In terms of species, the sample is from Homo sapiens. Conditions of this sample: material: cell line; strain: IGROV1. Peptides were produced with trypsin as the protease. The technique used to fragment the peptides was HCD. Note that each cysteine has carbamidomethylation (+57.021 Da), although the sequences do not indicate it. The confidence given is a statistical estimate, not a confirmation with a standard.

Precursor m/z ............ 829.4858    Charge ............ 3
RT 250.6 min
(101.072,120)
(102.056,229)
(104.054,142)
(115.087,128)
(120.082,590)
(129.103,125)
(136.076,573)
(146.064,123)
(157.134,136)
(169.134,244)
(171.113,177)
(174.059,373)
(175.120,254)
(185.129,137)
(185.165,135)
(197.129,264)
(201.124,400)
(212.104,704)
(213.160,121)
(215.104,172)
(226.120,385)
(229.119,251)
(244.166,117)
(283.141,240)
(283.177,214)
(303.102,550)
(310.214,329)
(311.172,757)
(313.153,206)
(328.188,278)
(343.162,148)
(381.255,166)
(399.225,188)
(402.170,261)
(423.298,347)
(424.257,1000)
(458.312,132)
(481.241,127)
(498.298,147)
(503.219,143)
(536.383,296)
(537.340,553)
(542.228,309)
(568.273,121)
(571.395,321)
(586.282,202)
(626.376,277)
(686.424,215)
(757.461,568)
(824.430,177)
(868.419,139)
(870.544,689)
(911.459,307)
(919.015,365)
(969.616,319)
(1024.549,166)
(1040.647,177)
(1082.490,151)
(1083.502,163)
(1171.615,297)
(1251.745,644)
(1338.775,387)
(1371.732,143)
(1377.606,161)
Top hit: (+43.01)-APVIIIPQSSVSPNAVIADLGLIR
Conf.: secure
Close rivals: -
Theoretical neutral mass: 2485.4268 Da; Precursor error: +3.5 ppm; Cleavages seen: 15 of 23; Protein: Intermembrane lipid transfer protein VPS13C (VPS13C, Q709C8); Location: 1762-1785; Species: Homo sapiens; Precursor neutral mass: 2485.436 Da; Order not shown by the fragments: A1-P2, P7-V11, P13-N14, G21-I23
Assigned peaks:
* 101.07 = Imm-Q
* 157.13 = internal IA-28
* 169.13 = internal PV-28
* 171.11 = internal AV
* 175.12 = y1
* 185.13 = internal IA
* 185.17 = internal VI-28
* 197.13 = internal PV
* 201.12 = internal DL-28
* 212.10 = b2
* 213.16 = internal VI
* 226.12 = internal PQ
* 229.12 = internal DL
* 283.14 = internal PNA
* 283.18 = a3
* 310.21 = internal PVI
* 311.17 = b3
* 313.15 = internal PQS
* 399.23 = internal VIAD
* 423.30 = internal PVII
* 424.26 = b4
* 458.31 = y4
* 536.38 = internal PVIII
* 537.34 = b5
* 571.40 = y5
* 586.28 = internal PQSSVS
* 626.38 = y12^2
* 686.42 = y6
* 757.46 = y7
* 870.54 = y8
* 919.02 = y18^2
* 969.62 = y9
* 1040.65 = y10
* 1251.75 = y12
* 1338.78 = y13